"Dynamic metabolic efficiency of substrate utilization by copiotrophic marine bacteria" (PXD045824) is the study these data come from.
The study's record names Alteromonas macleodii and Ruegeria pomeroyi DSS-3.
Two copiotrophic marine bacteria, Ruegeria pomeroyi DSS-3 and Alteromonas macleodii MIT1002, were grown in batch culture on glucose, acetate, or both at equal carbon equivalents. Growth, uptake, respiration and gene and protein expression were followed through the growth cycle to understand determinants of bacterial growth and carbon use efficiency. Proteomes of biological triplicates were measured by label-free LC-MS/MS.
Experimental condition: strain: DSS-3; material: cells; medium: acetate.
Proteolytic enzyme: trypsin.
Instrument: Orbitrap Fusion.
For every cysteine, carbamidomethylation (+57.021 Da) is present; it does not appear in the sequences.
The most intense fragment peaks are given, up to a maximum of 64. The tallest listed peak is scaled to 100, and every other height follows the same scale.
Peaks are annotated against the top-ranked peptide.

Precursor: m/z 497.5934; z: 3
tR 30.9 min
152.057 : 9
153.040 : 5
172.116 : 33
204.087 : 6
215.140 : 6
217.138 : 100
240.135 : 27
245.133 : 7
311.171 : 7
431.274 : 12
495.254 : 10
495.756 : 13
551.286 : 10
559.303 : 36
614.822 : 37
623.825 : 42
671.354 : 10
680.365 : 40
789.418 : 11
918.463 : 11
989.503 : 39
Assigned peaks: y3 = 431.274; y6 = 789.418; y7 = 918.463; y8 = 989.503; y8++ = 495.254; y9++ = 559.303; y10++ = 623.825; y11++ = 680.365; b2 = 245.133; y5-NH3 = 671.354; y10-H2O++ = 614.822; a2 = 217.138
Sequence: MLEKAETQEQRK, secure, 99%
Mods: none; Share of listed intensity explained: 75%; Backbone bonds with an ion: 7 of 11; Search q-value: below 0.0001; Protein: Oligoendopeptidase F (pepF, Q5LTK1); Location: 439-450; Order taken from the database: T7-E9, Q10-K12